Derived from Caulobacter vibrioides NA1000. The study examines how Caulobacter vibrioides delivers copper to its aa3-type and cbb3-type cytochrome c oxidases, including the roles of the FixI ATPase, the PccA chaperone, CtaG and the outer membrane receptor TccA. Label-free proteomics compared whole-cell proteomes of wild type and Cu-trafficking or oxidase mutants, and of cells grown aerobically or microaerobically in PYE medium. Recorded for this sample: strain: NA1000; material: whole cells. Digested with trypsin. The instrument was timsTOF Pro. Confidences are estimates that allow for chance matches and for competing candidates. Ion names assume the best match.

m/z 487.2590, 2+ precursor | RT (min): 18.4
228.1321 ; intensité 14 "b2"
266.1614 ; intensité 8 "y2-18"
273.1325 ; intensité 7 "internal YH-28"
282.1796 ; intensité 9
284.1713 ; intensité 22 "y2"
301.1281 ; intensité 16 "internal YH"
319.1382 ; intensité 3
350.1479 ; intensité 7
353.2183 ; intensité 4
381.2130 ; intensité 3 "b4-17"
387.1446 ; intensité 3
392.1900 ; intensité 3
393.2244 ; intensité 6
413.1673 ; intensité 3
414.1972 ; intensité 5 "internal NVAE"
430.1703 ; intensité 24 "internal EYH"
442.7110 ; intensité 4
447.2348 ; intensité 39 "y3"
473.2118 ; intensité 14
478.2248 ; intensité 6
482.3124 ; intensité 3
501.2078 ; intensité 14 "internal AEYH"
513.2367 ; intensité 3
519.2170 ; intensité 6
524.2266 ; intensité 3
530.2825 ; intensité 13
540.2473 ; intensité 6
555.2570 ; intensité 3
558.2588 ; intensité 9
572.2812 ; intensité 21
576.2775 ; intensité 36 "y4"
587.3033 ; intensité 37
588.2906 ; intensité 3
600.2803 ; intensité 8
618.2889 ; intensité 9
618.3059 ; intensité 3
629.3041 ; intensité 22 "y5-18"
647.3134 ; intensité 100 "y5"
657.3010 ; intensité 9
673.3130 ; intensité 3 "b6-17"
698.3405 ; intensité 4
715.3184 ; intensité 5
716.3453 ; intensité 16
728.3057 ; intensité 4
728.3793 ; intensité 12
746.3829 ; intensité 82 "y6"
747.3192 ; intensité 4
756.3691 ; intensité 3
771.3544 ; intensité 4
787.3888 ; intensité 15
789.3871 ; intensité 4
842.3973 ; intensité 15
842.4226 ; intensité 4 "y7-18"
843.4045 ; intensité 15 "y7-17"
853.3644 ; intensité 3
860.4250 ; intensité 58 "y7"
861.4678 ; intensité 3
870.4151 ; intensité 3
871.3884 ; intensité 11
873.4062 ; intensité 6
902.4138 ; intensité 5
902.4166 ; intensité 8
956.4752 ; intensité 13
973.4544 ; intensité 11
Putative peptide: LNVAEYHK (0.99)
Elemental formula: C44H68N12O13; Mass error: +0.6 ppm; Intensity explained: 58%; Bond coverage: 6 of 7; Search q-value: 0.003